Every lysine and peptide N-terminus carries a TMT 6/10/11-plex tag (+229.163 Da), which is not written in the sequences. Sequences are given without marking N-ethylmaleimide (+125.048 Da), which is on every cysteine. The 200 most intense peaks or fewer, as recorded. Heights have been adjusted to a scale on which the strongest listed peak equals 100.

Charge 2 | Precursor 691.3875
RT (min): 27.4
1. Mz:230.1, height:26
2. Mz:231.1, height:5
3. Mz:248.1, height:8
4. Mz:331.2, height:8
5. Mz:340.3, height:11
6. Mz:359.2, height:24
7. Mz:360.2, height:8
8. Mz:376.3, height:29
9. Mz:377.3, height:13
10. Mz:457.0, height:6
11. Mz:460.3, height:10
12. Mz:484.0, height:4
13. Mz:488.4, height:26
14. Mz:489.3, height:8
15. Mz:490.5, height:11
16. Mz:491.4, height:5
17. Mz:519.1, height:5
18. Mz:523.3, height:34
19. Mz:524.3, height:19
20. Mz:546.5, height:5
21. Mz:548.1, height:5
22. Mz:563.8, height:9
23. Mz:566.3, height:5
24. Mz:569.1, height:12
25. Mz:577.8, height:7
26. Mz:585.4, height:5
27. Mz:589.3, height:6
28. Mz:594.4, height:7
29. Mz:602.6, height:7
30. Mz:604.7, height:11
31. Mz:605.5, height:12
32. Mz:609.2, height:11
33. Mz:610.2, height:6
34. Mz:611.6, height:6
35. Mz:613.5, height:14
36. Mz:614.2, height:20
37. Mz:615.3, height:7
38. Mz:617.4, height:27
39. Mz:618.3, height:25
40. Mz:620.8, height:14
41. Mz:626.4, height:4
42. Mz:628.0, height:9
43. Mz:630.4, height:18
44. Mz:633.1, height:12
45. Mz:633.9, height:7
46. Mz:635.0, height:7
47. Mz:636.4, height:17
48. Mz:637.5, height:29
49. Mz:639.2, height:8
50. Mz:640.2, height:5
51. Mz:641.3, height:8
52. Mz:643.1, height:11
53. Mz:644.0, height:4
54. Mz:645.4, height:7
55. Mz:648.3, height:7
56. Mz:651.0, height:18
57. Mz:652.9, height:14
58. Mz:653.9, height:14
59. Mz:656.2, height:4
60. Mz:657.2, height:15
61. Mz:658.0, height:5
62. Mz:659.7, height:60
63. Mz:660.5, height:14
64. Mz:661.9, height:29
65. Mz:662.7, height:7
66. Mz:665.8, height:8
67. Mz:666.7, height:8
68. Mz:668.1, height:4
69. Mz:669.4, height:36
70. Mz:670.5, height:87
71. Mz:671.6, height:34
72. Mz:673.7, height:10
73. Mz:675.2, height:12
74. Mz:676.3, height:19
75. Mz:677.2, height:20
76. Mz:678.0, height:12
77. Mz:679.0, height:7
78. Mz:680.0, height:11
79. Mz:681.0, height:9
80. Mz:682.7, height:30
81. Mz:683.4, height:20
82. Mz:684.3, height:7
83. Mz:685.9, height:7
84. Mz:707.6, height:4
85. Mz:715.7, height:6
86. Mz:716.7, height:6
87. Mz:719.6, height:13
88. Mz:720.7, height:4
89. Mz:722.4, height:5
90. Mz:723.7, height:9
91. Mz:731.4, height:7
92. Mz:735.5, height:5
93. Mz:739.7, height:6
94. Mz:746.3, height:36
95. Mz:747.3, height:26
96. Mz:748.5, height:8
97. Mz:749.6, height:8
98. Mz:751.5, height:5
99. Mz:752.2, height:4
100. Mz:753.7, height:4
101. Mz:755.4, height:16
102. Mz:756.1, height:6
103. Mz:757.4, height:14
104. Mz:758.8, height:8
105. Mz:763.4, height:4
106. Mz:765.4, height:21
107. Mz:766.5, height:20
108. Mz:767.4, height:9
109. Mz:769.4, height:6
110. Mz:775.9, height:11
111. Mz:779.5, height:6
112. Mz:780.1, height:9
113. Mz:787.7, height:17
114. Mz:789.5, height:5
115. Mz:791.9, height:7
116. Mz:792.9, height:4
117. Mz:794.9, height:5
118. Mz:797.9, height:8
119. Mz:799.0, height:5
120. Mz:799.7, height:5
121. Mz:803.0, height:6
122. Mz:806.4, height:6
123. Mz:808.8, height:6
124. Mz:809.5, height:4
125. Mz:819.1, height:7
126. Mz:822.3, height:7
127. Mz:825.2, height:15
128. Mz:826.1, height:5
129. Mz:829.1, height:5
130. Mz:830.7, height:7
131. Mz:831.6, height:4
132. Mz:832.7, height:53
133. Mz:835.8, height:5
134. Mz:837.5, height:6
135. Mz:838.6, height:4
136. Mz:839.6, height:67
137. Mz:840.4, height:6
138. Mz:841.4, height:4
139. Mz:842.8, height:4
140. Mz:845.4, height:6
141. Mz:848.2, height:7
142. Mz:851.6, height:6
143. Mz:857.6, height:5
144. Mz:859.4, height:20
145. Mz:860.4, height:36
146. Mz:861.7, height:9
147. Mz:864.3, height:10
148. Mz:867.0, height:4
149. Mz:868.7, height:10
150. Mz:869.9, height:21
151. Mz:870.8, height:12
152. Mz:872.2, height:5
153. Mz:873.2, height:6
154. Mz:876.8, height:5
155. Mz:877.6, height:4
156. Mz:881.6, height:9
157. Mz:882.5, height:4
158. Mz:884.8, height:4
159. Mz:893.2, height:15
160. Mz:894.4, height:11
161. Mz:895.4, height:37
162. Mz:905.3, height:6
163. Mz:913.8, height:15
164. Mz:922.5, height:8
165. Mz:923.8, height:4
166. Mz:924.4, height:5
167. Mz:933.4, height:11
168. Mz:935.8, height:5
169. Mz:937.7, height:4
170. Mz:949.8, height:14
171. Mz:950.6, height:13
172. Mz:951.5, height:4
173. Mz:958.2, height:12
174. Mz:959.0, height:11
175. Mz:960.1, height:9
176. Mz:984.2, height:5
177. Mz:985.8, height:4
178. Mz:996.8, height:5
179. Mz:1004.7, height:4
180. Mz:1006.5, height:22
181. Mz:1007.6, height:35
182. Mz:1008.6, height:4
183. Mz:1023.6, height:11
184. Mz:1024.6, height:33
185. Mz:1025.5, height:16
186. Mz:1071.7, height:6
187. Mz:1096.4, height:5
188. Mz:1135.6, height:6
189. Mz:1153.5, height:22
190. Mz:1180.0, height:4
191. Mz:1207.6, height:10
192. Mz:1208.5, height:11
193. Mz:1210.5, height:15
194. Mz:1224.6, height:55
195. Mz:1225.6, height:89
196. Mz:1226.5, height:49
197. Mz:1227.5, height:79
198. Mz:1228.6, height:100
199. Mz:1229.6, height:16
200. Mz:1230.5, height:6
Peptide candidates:
1. EEEELFK | 0.90
Modifications: only the fixed ones
Error: +4.5 ppm
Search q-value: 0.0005
Protein match: Acyl-coenzyme A thioesterase 9, mitochondrial (Acot9, Q9R0X4)
Location: 225-231
Protein's organism: Mus musculus
Neutral mass: 1380.760 Da
Fragment annotation: 376.3 y1 +K; 523.3 y2 +F; 636.4 y3 +L; 765.4 y4 +E; 1023.6 y6 +EE; 359.2 b1 +E; 488.4 b2 +E; 617.4 b3 +E; 746.3 b4 +E; 859.4 b5 +L; 1006.5 b6 +F; 331.2 a1; 460.3 a2; 589.3 a3; 682.7 precursor-H2O(2+); 360.2 b1 isotope; 489.3 b2 isotope

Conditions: The specimen is from Mus musculus. The proteins were cleaved with trypsin. Acquired on LTQ Orbitrap Velos with CID. Fragment m/z values are accurate only to about 0.5.